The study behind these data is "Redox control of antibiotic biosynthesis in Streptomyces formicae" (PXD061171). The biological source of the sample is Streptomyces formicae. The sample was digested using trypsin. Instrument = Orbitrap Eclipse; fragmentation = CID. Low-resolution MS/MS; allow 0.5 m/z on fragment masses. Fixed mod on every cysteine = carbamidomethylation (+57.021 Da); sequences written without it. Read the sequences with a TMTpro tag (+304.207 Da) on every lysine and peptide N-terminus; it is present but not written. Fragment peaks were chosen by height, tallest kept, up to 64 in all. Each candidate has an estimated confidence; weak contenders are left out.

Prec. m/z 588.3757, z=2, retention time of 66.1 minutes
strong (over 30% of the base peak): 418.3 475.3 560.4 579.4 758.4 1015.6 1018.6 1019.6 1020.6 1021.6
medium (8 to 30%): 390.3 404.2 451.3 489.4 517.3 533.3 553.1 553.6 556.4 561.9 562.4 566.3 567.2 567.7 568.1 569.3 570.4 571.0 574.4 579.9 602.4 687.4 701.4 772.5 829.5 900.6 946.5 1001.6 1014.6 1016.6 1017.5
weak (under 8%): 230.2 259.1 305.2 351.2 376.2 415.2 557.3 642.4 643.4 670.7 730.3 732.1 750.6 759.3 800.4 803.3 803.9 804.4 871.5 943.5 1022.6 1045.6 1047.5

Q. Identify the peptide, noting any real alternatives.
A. IALVAGATR
Est. probability: 99%
Other possibilities: none in contention

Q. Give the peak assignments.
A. y2-NH3 259.1; a1 390.3; y4 404.2; b1 418.3; y5 475.3; b2 489.4; a3 or y6 574.4; precursor-H2O++ 579.4; b3 602.4; y7 687.4; b4 701.4; y8 758.4; y8 13C 759.3; b5 772.5; b6 829.5; b7 900.6; b8 1001.6

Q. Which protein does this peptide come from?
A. 3-oxoacyl-[acyl-carrier protein] reductase (KY5_2170c, A0A291Q6L3), residues 11 to 19 (other genes whose proteins hold it: 1).

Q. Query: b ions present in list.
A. b1, b2, b3, b4, b5, b6, b7 and b8.

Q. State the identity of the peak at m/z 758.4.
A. The m/z 758.4 peak is y8, meaning the last 8 residues (ALVAGATR), charge 1+.

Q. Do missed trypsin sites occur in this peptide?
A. None present.